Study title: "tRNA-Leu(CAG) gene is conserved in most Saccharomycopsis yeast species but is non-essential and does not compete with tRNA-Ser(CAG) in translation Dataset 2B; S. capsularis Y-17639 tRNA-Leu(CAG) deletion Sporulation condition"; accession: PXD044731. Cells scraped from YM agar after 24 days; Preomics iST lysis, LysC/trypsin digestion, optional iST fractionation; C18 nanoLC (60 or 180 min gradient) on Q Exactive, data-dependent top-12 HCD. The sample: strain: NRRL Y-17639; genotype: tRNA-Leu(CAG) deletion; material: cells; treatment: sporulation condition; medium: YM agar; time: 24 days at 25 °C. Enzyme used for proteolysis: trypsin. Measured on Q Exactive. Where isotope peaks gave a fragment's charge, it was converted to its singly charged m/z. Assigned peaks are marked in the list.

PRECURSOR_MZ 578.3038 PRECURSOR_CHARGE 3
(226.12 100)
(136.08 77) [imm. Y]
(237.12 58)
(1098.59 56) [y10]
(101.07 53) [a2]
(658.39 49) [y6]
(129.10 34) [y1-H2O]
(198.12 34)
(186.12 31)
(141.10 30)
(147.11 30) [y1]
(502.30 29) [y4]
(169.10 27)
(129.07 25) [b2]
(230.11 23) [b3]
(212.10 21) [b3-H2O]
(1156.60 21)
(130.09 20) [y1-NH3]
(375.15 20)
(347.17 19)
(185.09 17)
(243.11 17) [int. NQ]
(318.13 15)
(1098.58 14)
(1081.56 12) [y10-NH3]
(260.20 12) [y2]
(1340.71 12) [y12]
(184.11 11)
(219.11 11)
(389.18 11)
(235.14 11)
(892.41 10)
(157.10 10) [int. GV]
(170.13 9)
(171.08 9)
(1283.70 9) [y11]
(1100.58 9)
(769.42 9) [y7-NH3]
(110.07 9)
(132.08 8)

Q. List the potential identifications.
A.
1. GATYGK(+57.02)PTNQGVNQLK - 0.85
2. other - 0.15

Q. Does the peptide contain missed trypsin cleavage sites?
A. No.